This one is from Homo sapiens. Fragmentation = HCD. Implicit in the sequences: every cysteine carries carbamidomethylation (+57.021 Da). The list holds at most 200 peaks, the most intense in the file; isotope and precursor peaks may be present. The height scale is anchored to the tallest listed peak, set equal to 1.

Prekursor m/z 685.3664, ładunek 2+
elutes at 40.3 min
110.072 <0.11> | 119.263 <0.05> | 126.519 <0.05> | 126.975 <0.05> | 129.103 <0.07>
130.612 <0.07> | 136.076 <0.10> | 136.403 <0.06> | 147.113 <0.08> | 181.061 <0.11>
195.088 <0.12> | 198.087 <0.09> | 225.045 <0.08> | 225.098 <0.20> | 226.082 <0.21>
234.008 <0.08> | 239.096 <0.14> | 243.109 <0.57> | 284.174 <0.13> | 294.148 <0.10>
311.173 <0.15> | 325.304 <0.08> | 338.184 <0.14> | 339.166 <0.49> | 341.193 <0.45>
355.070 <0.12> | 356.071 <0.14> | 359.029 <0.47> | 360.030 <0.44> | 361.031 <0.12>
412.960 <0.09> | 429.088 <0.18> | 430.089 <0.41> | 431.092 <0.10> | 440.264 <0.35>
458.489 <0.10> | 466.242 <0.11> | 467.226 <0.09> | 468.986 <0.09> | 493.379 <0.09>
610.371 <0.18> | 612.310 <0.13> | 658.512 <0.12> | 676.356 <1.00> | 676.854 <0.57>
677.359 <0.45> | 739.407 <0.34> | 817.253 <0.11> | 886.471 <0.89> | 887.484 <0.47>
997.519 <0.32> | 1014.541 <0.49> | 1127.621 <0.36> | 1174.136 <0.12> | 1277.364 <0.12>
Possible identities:
* QNIQFEAVVGHK: almost certain
Chemical formula: C61H96N18O18
Mass error: +2.4 ppm
Intensity explained: 64%
Bond coverage: 9 of 11
Species: Homo sapiens
Measured neutral mass: 1368.718 Da
Interpreted peaks:
110.072	Imm-H
129.103	y1-H2O
147.113	y1
195.088	int(GH)
225.098	b2-H2O
226.082	b2-NH3
243.109	b2
284.174	y2
338.184	b3-H2O
339.166	b3-NH3
341.193	y3
440.264	y4
466.242	b4-H2O
467.226	b4-NH3
610.371	y6
612.310	b11++
676.356	prec-H2O++
676.854	prec-H2O++ 13C
677.359	prec-H2O++ 13C2
739.407	y7
886.471	y8
997.519	y9-NH3
1014.541	y9
1127.621	y10